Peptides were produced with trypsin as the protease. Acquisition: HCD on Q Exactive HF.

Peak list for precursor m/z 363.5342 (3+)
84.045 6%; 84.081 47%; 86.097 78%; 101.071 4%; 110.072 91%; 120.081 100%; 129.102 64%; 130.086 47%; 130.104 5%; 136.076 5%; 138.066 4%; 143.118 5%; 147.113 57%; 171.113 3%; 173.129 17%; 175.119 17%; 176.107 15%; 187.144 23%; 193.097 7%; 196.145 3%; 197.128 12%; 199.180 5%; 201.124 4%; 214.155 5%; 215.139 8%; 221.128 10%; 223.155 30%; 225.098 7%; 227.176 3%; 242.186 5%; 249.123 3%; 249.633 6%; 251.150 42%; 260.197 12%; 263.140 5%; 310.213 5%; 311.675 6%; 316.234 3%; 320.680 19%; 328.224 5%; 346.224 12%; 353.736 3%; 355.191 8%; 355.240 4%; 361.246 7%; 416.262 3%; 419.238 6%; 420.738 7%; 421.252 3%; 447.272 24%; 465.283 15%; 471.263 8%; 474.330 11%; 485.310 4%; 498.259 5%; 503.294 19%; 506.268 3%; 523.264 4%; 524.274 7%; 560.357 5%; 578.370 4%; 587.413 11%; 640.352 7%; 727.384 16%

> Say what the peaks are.
- y1, 175.119
- y3, 416.262
- y4, 503.294
- y5, 640.352
- y5++, 320.680
- y6, 727.384
- y7++, 420.738
- y8++, 471.263
- b2, 249.123
- y5-H2O++, 311.675
- y6-H2O++, 355.191
- a2, 221.128
- imm Q-NH3, 84.045
- imm L/I, 86.097
- imm Q, 101.071
- imm H, 110.072
- imm F, 120.081

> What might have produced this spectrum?
FTLSHSQLR
Estimated confidence: 99%

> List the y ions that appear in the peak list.
y1, y3, y4, y5, y6, y7 and y8.

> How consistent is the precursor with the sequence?
The calculated m/z is 363.5331, so the error is +3.1 ppm.